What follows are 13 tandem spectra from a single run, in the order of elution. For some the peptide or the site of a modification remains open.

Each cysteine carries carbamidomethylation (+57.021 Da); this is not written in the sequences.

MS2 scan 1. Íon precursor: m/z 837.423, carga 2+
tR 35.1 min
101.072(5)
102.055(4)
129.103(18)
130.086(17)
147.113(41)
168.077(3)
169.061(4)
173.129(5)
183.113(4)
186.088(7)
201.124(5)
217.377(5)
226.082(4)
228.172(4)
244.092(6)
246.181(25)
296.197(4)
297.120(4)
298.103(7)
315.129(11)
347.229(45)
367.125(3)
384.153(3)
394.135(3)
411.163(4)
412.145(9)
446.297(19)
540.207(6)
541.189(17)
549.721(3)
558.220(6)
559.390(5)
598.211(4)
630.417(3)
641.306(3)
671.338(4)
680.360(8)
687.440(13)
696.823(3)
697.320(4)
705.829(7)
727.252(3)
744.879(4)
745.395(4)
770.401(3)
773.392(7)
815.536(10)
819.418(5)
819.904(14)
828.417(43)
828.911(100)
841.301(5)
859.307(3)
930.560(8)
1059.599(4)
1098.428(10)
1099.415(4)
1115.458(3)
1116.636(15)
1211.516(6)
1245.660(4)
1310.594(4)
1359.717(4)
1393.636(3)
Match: QGENEGEDKGAIVTVK
Posterior probability: 99%
Close rivals: none in contention
Chemical formula: C69H116N20O28
Peak labels: 101.072 a1 | 102.055 immonium E | 129.103 y1-H2O | 130.086 y1-NH3 | 147.113 y1 | 168.077 b2-H2O | 169.061 b2-NH3 | 173.129 internal VT-CO | 183.113 internal VT-H2O | 186.088 b2 | 201.124 internal VT | 226.082 internal EN-H2O | 228.172 y2-H2O | 244.092 internal EN | 246.181 y2 | 297.120 b3-H2O | 298.103 b3-NH3 | 315.129 b3 | 347.229 y3 | 411.163 b4-H2O | 412.145 b4-NH3 | 446.297 y4 | 540.207 b5-H2O | 541.189 b5-NH3 | 549.721 b11-NH3^2 | 558.220 b5 | 598.211 b6-NH3 | 630.417 y6 | 680.360 y13^2 | 687.440 y7 | 705.829 b14-H2O^2 | 727.252 b7-NH3 | 744.879 y14^2 | 773.392 y15^2 | 815.536 y8 | 828.417 precursor-H2O^2 | 828.911 precursor-NH3^2 | 841.301 b8-H2O | 859.307 b8 | 930.560 y9 | 1059.599 y10 | 1098.428 b11-NH3 | 1115.458 b11 | 1116.636 y11 | 1211.516 b12-NH3 | 1245.660 y12 | 1310.594 b13-NH3 | 1359.717 y13

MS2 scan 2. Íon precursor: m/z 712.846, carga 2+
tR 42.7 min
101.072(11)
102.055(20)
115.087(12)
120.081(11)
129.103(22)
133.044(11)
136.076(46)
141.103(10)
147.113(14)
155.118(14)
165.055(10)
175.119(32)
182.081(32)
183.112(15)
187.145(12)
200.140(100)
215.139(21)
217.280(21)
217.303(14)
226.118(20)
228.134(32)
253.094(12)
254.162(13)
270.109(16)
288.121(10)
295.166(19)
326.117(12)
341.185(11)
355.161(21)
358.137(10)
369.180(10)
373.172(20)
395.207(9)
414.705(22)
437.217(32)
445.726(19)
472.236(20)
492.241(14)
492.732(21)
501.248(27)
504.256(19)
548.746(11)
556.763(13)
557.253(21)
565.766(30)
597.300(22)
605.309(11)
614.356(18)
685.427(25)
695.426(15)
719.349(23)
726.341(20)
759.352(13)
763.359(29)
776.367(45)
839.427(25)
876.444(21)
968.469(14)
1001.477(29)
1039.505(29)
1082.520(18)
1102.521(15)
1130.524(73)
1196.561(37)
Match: RPSYTNGPQEIY
Posterior probability: 99%
Close rivals: none in contention
Chemical formula: C63H93N17O21
Peak labels: 101.072 immonium Q | 102.055 immonium E | 136.076 immonium Y | 182.081 y1 | 254.162 b2 | 295.166 y2 | 355.161 internal PQE | 437.217 b8^2 | 492.241 b9-H2O^2 | 492.732 b9-NH3^2 | 501.248 b9^2 | 504.256 b4 | 556.763 b10-H2O^2 | 557.253 b10-NH3^2 | 565.766 b10^2 | 605.309 b5 | 719.349 b6 | 776.367 b7 | 1001.477 b9 | 1130.524 b10

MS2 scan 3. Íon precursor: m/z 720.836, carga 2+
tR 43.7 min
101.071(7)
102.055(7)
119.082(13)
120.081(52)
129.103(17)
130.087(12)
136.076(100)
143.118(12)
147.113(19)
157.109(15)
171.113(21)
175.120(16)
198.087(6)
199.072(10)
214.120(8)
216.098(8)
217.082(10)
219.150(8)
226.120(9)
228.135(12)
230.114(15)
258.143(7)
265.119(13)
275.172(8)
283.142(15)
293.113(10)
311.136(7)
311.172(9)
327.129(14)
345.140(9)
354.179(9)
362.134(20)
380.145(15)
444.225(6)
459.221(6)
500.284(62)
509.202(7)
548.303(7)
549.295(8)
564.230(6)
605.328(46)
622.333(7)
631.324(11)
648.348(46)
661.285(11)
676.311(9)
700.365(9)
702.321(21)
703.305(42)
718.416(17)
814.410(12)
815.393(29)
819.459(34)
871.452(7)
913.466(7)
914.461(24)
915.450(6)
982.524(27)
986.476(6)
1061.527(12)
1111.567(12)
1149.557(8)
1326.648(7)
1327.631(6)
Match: ESYFVDAQ[Deamidated]PQQK
Posterior probability: 98%
Close rivals: none in contention
Chemical formula: C64H93N15O23
Peak labels: 101.071 immonium Q | 102.055 a1 | 120.081 immonium F | 129.103 y1-H2O | 130.087 y1-NH3 | 136.076 immonium Y | 147.113 y1 | 199.072 b2-H2O | 217.082 b2 | 258.143 y2-NH3 | 275.172 y2 | 354.179 internal PQQ | 362.134 b3-H2O | 380.145 b3 | 500.284 y4 | 509.202 b4-H2O | 700.365 y6 | 815.393 y7 | 914.461 y8 | 1061.527 y9

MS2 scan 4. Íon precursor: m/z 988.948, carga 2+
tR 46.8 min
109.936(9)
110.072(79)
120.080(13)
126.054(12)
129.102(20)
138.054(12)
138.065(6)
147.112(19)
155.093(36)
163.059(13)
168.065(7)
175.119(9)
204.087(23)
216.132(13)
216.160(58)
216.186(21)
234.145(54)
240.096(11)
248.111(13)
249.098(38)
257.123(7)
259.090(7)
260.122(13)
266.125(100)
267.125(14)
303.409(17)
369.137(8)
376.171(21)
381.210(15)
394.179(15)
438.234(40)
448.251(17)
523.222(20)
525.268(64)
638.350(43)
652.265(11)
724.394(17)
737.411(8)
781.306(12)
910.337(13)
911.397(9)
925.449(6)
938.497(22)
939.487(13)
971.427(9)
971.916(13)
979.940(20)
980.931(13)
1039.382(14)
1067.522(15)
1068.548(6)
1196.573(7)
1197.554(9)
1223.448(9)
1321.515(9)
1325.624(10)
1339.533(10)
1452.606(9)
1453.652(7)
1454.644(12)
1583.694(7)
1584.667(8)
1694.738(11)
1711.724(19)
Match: HQQEEEEEGGSVLSGFSK
Posterior probability: 99%
Close rivals: none in contention
Chemical formula: C82H125N23O34
Peak labels: 110.072 immonium H | 120.080 immonium F | 129.102 y1-H2O | 147.112 y1 | 216.132 y2-H2O | 234.145 y2 | 248.111 b2-H2O | 249.098 b2-NH3 | 257.123 internal QQ | 259.090 internal EE | 266.125 b2 | 376.171 b3-H2O | 381.210 y3 | 394.179 b3 | 438.234 y4 | 523.222 b4 | 525.268 y5 | 638.350 y6 | 652.265 b5 | 737.411 y7 | 781.306 b6 | 910.337 b7 | 911.397 y17-H2O^2 | 938.497 y10 | 979.940 precursor-H2O^2 | 1039.382 b8 | 1067.522 y11 | 1196.573 y12 | 1223.448 b11-NH3 | 1321.515 b12-H2O | 1325.624 y13 | 1339.533 b12 | 1452.606 b13 | 1454.644 y14 | 1583.694 y15 | 1694.738 y16-NH3 | 1711.724 y16

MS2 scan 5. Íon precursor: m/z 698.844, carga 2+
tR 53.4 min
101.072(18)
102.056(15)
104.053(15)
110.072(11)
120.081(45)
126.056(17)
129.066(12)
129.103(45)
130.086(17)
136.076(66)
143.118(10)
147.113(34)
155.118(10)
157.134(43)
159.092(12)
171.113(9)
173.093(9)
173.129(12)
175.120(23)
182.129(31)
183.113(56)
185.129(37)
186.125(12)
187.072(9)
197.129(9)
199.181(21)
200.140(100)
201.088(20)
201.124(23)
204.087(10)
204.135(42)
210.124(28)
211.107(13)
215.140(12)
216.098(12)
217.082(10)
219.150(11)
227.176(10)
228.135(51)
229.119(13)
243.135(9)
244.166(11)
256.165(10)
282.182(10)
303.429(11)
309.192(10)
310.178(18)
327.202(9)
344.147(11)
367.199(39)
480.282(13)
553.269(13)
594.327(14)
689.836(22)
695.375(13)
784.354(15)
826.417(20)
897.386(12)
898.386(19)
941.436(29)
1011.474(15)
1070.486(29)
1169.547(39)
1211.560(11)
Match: NLVEEVNGTYMK
Posterior probability: 40%
Close rivals: AIAELNGAEYMGR via the M+2 peak, 15%
Peak labels, taking the likeliest candidate: 102.056 immonium E | 104.053 immonium M | 129.103 y1-H2O | 130.086 y1-NH3 | 136.076 immonium Y | 147.113 y1 | 200.140 a2 | 210.124 b2-H2O | 211.107 b2-NH3 | 228.135 b2 | 309.192 b3-H2O | 310.178 b3-NH3 | 327.202 b3 | 689.836 precursor-H2O^2 | 941.436 y8 | 1070.486 y9 | 1169.547 y10

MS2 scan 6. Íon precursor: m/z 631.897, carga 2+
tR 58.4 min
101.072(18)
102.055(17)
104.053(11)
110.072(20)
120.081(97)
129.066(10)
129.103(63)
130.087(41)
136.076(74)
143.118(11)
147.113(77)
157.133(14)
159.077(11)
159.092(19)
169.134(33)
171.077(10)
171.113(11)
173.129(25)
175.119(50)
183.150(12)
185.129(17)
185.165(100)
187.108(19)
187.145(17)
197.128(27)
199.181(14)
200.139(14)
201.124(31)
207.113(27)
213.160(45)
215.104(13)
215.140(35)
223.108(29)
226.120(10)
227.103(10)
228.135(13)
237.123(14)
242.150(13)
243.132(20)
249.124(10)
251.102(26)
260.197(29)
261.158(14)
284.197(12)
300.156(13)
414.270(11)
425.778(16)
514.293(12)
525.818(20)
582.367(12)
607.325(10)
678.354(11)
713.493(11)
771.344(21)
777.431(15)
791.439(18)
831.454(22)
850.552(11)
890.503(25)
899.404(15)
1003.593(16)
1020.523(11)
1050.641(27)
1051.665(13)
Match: no confident match

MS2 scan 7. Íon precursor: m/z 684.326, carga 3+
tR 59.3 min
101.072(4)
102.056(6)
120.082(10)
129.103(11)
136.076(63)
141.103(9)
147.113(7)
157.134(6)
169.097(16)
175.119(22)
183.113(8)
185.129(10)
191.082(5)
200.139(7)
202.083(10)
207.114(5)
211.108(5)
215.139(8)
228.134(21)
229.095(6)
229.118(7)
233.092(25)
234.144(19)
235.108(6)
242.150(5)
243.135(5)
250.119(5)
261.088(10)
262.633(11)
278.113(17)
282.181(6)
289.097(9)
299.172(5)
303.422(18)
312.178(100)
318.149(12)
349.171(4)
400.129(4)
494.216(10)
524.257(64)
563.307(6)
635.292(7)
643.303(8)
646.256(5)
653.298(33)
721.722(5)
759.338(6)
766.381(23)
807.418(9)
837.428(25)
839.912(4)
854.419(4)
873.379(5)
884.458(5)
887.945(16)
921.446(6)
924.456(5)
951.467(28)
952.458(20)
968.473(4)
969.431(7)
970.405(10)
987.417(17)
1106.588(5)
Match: LNECQ[Deamidated]LNNLNALEPDHR
Posterior probability: 40%
Close rivals: LN[Deamidated]ECQLNNLNALEPDHR, 25%; LNECQLN[Deamidated]NLNALEPDHR, 20%; LNECQLNN[Deamidated]LNALEPDHR, 5%
Peak labels, taking the likeliest candidate: 102.056 immonium E | 157.134 internal AL-CO | 175.119 y1 | 185.129 internal AL | 200.139 a2 | 211.108 b2-NH3 | 215.139 internal Q[Deamidated]L-CO | 228.134 b2 | 229.095 internal NN | 243.135 internal Q[Deamidated]L | 262.633 y4^2 | 299.172 internal LNA | 312.178 y2 | 318.149 y5-H2O^2 | 524.257 y4 | 635.292 y5-H2O | 646.256 b5 | 653.298 y5 | 759.338 b6 | 766.381 y6 | 837.428 y7 | 873.379 b7 | 951.467 y8 | 969.431 y16^2 | 970.405 b8-NH3 | 987.417 b8

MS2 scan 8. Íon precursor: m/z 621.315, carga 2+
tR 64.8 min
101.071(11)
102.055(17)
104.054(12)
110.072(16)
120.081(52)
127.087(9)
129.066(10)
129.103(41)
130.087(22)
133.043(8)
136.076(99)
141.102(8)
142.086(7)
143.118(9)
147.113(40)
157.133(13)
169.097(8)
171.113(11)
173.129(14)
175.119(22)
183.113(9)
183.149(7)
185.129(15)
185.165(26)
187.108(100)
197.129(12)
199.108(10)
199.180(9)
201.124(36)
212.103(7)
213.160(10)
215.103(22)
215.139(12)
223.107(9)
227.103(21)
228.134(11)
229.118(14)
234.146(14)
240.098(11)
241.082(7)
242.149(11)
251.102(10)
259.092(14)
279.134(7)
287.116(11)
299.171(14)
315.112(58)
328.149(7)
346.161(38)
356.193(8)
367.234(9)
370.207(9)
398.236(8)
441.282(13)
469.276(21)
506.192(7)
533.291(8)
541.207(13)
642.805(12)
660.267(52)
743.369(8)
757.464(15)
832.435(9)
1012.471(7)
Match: GALGVAIPGCPET
Posterior probability: 99%
Close rivals: none in contention
Chemical formula: C53H88N14O18S
Peak labels: 101.071 a2 | 102.055 y1-H2O | 129.066 b2 | 133.043 immonium C(cam) | 242.149 b3 | 299.171 b4 | 328.149 y3-H2O | 346.161 y3 | 398.236 b5 | 441.282 a6 | 469.276 b6 | 506.192 y4 | 660.267 y6

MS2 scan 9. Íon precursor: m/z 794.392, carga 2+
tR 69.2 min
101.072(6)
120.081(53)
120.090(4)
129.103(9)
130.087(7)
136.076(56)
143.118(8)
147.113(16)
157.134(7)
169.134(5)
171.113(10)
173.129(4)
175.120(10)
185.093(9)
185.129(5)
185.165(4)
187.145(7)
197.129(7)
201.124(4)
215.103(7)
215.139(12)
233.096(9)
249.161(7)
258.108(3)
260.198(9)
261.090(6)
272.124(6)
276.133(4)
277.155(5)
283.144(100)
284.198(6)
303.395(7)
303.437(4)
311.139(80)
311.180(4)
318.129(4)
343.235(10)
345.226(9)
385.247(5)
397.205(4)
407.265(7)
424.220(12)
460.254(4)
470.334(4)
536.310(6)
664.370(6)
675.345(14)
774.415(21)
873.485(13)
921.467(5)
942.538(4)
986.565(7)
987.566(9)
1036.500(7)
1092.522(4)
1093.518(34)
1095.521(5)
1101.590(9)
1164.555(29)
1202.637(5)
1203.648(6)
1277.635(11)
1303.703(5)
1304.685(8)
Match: FYLAGN[Deamidated]QEQEFLK
Posterior probability: 98%
Close rivals: none in contention
Chemical formula: C74H106N16O23
Peak labels: 101.072 immonium Q | 120.081 immonium F | 129.103 y1-H2O | 130.087 y1-NH3 | 136.076 immonium Y | 147.113 y1 | 157.134 internal LA-CO | 185.129 internal LA | 249.161 internal YL-CO | 258.108 internal QE | 260.198 y2 | 277.155 internal YL | 283.144 a2 | 311.139 b2 | 397.205 y6^2 | 407.265 y3 | 424.220 b3 | 536.310 y4 | 664.370 y5 | 921.467 y7 | 1036.500 y8 | 1093.518 y9 | 1164.555 y10 | 1277.635 y11

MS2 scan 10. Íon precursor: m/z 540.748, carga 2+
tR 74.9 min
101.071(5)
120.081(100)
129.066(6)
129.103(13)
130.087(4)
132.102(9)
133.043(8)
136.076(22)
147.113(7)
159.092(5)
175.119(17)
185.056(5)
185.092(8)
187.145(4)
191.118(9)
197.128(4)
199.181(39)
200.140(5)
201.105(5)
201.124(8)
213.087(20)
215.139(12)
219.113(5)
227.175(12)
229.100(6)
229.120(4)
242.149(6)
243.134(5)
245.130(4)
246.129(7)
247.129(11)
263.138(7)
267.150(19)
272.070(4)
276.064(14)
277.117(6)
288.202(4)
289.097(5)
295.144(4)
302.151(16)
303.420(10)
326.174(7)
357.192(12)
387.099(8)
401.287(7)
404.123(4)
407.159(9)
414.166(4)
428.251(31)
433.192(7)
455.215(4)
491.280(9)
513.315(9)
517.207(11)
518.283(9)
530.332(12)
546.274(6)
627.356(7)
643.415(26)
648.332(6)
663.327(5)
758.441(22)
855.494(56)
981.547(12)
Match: FGPMIQCDL
Posterior probability: 85%
Close rivals: none in contention
Chemical formula: C47H73N11O14S2
Peak labels: 101.071 immonium Q | 120.081 immonium F | 132.102 y1 | 133.043 immonium C(cam) | 229.120 y2-H2O | 247.129 y2 | 302.151 b3 | 404.123 internal QCD | 407.159 y3 | 433.192 b4 | 517.207 y4-H2O | 518.283 a5 | 546.274 b5

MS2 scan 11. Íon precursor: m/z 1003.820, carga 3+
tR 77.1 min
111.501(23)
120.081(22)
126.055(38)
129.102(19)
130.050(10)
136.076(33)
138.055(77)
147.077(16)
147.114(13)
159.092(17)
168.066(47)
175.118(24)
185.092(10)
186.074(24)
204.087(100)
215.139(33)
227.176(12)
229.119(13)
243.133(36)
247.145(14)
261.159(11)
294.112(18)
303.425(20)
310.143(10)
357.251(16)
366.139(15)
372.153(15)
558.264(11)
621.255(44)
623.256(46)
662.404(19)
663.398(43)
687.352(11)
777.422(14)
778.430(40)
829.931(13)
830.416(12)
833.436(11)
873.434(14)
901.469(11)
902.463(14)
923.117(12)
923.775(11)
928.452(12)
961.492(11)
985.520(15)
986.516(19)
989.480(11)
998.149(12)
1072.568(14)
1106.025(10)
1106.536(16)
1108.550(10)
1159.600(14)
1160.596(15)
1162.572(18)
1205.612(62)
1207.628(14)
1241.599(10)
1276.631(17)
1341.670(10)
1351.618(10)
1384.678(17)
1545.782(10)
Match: IESEGGLIETWNPNNKPFQCAGVALSR with a sodium ion in place of a proton (+21.982 Da) (unlocalised)
Posterior probability: 40%
Close rivals: none in contention
Peak labels: 120.081 immonium F | 159.092 immonium W | 175.118 y1 | 215.139 a2 | 243.133 b2 | 829.931 y15^2 | 833.436 y8 | 923.117 y25^3 | 961.492 y9 | 998.149 precursor-NH3^3 | 1106.025 y19^2 | 1106.536 y19^2 isotope | 1108.550 y10 | 1162.572 y20^2 | 1205.612 y11 | 1351.618 b12

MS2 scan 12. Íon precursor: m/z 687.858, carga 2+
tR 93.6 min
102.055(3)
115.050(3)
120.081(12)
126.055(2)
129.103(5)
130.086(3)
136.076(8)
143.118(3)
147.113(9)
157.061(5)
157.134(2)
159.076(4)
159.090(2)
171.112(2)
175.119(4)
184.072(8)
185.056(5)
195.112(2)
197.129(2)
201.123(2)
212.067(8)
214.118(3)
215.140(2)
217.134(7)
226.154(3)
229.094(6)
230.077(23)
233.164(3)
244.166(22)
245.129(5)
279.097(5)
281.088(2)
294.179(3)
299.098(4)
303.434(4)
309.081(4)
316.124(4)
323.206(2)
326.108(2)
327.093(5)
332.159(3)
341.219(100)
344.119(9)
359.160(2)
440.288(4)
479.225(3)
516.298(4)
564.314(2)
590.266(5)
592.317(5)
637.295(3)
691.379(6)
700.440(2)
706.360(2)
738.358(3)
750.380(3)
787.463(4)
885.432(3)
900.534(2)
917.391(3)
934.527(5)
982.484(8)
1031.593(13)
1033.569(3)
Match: NN[Deamidated]NPFSFLVPPK
Posterior probability: 55%
Close rivals: NNN[Deamidated]PFSFLVPPK, 25%; N[Deamidated]NNPFSFLVPPK, 20%
Peak labels, taking the likeliest candidate: 120.081 immonium F | 129.103 y1-H2O | 130.086 y1-NH3 | 147.113 y1 | 195.112 internal PP | 197.129 internal VP | 212.067 b2-H2O | 217.134 internal PF-CO | 226.154 y2-H2O | 230.077 b2 | 244.166 y2 | 245.129 internal PF | 294.179 internal VPP | 316.124 a3 | 323.206 y3-H2O | 326.108 b3-H2O | 327.093 b3-NH3 | 332.159 internal PFS | 341.219 y3 | 344.119 b3 | 440.288 y4 | 479.225 internal PFSF | 516.298 y9^2 | 564.314 y10-H2O^2 | 592.317 internal PFSFL | 691.379 internal PFSFLV | 700.440 y6 | 1031.593 y9

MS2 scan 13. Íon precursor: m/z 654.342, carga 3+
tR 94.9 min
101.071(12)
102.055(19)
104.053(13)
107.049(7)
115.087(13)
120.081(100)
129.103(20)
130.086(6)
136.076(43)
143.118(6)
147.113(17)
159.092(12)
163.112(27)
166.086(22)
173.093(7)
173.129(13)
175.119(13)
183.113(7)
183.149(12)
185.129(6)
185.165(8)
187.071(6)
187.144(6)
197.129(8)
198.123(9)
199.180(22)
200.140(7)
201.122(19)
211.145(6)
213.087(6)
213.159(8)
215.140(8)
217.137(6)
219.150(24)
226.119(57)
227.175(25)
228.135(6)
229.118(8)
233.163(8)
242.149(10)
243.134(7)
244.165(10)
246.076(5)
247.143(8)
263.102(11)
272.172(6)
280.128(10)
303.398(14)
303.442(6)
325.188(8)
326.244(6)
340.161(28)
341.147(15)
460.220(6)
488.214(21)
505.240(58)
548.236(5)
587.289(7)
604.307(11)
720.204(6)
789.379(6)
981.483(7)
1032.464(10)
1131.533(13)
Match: VFDGELQEGGVLIVPQNF
Posterior probability: 99%
Close rivals: none in contention
Chemical formula: C90H137N21O28
Peak labels: 101.071 immonium Q | 102.055 immonium E | 120.081 immonium F | 166.086 y1 | 219.150 a2 | 247.143 b2 | 263.102 y2-NH3 | 280.128 y2 | 325.188 internal VPQ | 326.244 internal VLI | 340.161 internal PQN | 488.214 y4-NH3 | 505.240 y4 | 548.236 b5 | 604.307 y5 | 789.379 b7 | 1032.464 b10 | 1131.533 b11

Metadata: The proteins were cleaved with trypsin. Spectra were acquired by HCD fragmentation.